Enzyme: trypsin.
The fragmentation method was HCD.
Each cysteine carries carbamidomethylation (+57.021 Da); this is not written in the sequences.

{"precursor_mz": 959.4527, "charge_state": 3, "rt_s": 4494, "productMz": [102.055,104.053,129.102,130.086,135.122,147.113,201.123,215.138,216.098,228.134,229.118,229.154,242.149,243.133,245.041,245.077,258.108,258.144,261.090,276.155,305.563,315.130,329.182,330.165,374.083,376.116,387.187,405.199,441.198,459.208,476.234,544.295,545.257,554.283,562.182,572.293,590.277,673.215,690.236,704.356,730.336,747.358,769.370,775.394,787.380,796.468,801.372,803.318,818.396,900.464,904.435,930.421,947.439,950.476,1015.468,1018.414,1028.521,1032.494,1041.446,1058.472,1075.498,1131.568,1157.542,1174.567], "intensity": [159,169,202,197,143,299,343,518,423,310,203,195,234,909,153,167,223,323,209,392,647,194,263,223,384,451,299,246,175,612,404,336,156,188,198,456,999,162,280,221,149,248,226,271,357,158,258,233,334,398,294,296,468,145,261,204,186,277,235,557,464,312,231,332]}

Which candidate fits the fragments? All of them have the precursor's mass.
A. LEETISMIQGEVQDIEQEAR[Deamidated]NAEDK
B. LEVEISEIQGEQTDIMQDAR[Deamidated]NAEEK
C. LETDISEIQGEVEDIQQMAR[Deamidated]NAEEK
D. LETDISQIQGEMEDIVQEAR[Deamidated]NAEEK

Answer: D, LETDISQIQGEMEDIVQEAR[Deamidated]NAEEK. Ion matches (b and y): 2 for A, 8 for B, 10 for C and 16 for D.

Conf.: fairly confident
Ion assignments: 102.055 Imm-E, 104.053 Imm-M, 129.102 y1-H2O, 130.086 y1-NH3, 147.113 y1, 201.123 IS internal, 215.138 a2, 216.098 SQ internal, 228.134 VQ internal, 229.118 DI internal, 242.149 QI internal, 243.133 b2, 245.077 ED internal, 258.108 QE internal, 258.144 y2-H2O, 261.090 EM internal, 276.155 y2, 315.130 QGE internal, 329.182 ISQ internal, 330.165 TDI internal, 376.116 MED internal, 387.187 y3-H2O, 405.199 y3, 441.198 b4-H2O, 459.208 b4, 476.234 y4, 544.295 a5, 554.283 b5-H2O, 572.293 b5, 590.277 y5, 730.336 y6-NH3, 747.358 y6, 769.370 b7-H2O, 787.380 b7, 801.372 y7-NH3, 818.396 y7, 900.464 b8, 930.421 y8-NH3, 947.439 y8, 1028.521 b9, 1058.472 y9-NH3, 1075.498 y9, 1157.542 y10-NH3, 1174.567 y10